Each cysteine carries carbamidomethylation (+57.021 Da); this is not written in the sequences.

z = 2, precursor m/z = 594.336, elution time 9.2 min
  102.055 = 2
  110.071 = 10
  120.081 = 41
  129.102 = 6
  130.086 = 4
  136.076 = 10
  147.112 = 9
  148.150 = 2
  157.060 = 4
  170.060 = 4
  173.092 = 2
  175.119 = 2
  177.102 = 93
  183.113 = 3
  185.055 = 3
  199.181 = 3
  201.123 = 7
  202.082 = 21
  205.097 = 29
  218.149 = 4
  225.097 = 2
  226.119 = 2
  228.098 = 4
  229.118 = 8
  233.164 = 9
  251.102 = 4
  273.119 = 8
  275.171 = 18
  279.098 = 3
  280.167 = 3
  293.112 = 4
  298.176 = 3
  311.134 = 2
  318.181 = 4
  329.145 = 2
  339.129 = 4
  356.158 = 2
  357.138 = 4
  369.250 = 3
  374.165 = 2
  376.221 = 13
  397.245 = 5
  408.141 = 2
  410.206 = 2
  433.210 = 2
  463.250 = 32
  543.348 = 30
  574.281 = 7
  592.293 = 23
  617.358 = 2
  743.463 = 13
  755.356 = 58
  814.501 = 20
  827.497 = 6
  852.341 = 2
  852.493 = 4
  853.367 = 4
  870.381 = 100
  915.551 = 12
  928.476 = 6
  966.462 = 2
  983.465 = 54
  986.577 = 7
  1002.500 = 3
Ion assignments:
ion	m/z
y1-18	129.102
y1-17	130.086
y1	147.112
b2-17	185.055
b2	202.082
b3	273.119
b4-18	356.158
b4-17	357.138
b4	374.165
y5	543.348
y7	743.463
y8	814.501
y9	915.551
y10	986.577
ID: SNATASIPSLVK - firm, 99%
Calculated mass: 1186.6558 Da | Explained intensity: 19% | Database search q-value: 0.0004 | Residues whose order the peaks leave open: S1-N2, S6-I7, P8-V11

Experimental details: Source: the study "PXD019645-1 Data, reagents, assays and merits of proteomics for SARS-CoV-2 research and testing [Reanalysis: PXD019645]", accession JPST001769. The data also served to build spectral libraries for DIA and PRM assays of SARS-CoV-2 proteins. Digest: trypsin. Analysis was carried out on Orbitrap Fusion Lumos.